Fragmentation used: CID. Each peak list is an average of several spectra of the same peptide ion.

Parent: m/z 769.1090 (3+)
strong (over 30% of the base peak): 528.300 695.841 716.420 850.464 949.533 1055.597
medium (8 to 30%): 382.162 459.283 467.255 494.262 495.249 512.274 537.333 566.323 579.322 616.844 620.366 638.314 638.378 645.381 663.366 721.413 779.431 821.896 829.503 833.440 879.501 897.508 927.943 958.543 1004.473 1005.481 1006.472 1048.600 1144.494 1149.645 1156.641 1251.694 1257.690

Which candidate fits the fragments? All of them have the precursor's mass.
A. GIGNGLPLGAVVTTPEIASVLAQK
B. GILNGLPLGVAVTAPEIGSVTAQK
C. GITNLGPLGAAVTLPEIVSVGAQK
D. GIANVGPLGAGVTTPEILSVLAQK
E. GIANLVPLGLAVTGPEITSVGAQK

Candidate A: GIGNGLPLGAVVTTPEIASVLAQK. b and y ions with a match: 16 for A, 0 for B, 0 for C, 6 for D and 0 for E.

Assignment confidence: 99%
Labelled peaks: y(4) at 459.28 | b(6)-18 at 494.26 | b(6)-17 at 495.25 | b(6) at 512.27 | y(10)(2+) at 528.30 | internal-PLGAVV at 537.33 | y(6) at 645.38 | y(7) at 716.42 | b(9) at 779.43 | y(8) at 829.50 | b(10)-17 at 833.44 | b(10) at 850.46 | y(18)(2+) at 897.51 | b(11) at 949.53 | y(9) at 958.54 | b(12) at 1048.60 | y(10) at 1055.60 | b(13) at 1149.65 | y(11) at 1156.64 | y(12) at 1257.69